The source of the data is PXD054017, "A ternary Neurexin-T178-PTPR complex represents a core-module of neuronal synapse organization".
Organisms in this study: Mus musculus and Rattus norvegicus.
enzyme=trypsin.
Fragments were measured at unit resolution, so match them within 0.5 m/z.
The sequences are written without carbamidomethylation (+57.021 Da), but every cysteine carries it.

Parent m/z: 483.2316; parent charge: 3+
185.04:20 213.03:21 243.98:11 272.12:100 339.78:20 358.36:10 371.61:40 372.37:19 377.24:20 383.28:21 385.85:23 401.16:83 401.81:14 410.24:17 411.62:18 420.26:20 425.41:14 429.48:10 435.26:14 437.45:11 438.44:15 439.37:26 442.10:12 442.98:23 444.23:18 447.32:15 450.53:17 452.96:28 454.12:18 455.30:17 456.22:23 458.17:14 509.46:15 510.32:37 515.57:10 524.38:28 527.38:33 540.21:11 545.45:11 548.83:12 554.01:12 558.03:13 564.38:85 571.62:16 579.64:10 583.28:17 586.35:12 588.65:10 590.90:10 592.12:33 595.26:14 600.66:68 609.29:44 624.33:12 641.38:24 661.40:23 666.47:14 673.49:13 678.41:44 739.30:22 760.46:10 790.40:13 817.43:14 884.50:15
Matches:
1) VIT[Formyl]NANENYEPR - fair
2) [Formyl]-VITNANENYEPR - speculative
The fragments leave the site open.
Neutral mass: 1446.673 Da
Peak annotations, taking the likeliest candidate: {"272.12": "y2", "564.38": "y4", "401.16": "y3", "678.41": "y5", "510.32": "b5-NH3", "527.38": "b5", "524.38": "b9^2+", "641.38": "b6", "442.98": "b8^2+", "385.85": "b7^2+", "456.22": "b4", "213.03": "b2", "884.50": "b8", "554.01": "y9^2+"}